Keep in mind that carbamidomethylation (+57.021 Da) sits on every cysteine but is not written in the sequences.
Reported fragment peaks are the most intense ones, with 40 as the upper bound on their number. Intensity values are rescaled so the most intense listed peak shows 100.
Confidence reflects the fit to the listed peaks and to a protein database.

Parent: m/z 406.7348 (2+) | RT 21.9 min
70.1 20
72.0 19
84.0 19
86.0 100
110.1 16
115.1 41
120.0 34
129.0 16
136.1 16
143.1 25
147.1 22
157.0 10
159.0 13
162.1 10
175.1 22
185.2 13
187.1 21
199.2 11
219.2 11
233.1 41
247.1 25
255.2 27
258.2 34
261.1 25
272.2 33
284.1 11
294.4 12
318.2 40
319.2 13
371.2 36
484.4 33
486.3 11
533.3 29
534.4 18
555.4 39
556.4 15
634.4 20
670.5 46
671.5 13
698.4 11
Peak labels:
175.1 y1 +R
272.2 y2 +P
371.2 y3 +V
484.4 y4 +L
555.4 y5 +A
670.5 y6 +D
143.1 b2 +AA
258.2 b3 +D
255.2 y2-NH3
115.1 a2
70.1 imm. P
72.0 imm. V
86.0 imm. L/I
556.4 y5 13C
671.5 y6 13C
First choice: AADALVPR
Estimated probability: 0.99
Other candidates: none close
Mods: none
Chemical formula: C35H61N11O11
Calculated monoisotopic mass: 811.4552 Da
Intensity explained: 52%
From protein: Carrier superfamily protein (TGME49_208560, S8FC35)
Residues: 271-278
Organism: Toxoplasma gondii
Observed mass: 811.455 Da
Order not fixed by the main ion series: none

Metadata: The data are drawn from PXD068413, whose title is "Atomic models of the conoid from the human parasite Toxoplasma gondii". Species of origin: Toxoplasma gondii. Cleaved with trypsin. The mass spectrometer was Orbitrap Eclipse. MS2 resolution: low (0.5 m/z tolerance).